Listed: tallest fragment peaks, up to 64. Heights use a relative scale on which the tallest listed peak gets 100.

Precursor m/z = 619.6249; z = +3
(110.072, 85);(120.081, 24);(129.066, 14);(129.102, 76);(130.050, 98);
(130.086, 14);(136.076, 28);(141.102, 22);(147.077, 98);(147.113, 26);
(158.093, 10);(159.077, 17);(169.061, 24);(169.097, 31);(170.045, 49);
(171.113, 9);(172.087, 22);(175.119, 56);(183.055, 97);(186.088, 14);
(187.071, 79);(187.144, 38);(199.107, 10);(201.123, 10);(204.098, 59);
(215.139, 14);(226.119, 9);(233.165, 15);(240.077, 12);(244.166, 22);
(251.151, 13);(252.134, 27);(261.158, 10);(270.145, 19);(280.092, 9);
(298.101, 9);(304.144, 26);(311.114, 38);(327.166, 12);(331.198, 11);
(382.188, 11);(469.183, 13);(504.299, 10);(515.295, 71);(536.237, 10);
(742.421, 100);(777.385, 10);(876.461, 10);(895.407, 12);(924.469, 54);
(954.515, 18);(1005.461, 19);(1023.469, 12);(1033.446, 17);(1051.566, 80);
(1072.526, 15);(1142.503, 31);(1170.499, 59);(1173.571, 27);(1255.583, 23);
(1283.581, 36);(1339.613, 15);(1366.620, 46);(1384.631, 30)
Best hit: KYEDC[+57.0215]HSLHLTPATGQ (90%)
Intensity explained: 40%; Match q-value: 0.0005; Order taken from the database: K1-D4, C5-L8, P12-T14
Fragment ions:
* 110.072 = imm(H)
* 129.066 = y1-H2O
* 130.050 = y1-NH3
* 136.076 = imm(Y)
* 147.077 = y1
* 186.088 = y2-H2O
* 187.071 = y2-NH3
* 204.098 = y2
* 252.134 = int. TPA-H2O
* 270.145 = int. TPA
* 327.166 = int. PATG
* 536.237 = b4
* 1033.446 = b8
* 1142.503 = a9
* 1170.499 = b9
* 1255.583 = a10
* 1283.581 = b10
* 1366.620 = b11-H2O
* 1384.631 = b11

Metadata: Organisms in this study: Spodoptera frugiperda and Trichoplusia ni. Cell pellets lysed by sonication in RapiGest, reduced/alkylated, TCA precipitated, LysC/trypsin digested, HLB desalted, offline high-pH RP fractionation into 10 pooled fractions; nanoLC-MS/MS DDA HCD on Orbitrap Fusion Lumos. The sample: strain: Sf21; material: cells; extract: tryptic peptides, high pH reversed-phase prefractionated; method: MaxQuant Andromeda peak list, HCD FTMS. Protease used: trypsin. Note that fragments of known charge are reported as if singly charged.